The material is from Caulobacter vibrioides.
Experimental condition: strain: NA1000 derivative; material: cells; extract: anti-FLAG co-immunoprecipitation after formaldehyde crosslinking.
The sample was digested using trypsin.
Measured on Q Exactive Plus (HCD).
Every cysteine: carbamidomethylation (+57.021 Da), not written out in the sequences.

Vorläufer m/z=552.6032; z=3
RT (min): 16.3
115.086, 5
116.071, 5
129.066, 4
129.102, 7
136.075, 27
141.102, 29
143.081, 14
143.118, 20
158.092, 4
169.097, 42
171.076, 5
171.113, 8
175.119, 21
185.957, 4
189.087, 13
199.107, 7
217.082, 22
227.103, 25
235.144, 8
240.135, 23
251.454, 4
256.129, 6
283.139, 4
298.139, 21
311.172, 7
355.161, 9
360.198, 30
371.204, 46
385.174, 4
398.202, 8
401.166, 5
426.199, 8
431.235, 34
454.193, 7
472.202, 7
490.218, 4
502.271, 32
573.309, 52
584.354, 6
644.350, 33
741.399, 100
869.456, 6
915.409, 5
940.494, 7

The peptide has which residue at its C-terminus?
Arginine (R)

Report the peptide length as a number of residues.
19 residues long.

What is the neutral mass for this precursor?
1654.788 Da, calculated as (m/z − 1.00728) × 3.

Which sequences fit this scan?
TDTTAPEAGAPAAAAGGAR
Assignment confidence: high, 99%

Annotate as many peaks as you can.
| m/z | ion |
|---|---|
| 115.086 | int AA-CO |
| 129.066 | int AG |
| 141.102 | int AP-CO |
| 143.081 | int AA |
| 158.092 | y1-NH3 |
| 169.097 | int AP |
| 175.119 | y1 |
| 189.087 | a2 |
| 199.107 | int PE-CO |
| 217.082 | b2 |
| 227.103 | int PE |
| 240.135 | int APA |
| 298.139 | int APE |
| 311.172 | int APAA |
| 355.161 | int PEAG |
| 360.198 | y4 |
| 371.204 | y9^2 |
| 401.166 | b4-H2O |
| 426.199 | int PEAGA |
| 431.235 | y5 |
| 472.202 | b5-H2O |
| 490.218 | b5 |
| 502.271 | y6 |
| 573.309 | y7 |
| 644.350 | y8 |
| 741.399 | y9 |
| 869.456 | y11 |
| 915.409 | b10 |
| 940.494 | y12 |

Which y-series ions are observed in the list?
y1, y4, y5, y6, y7, y8, y9, y11 and y12.

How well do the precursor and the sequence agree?
The m/z should be 552.6043 in theory, so the error is -2.0 ppm.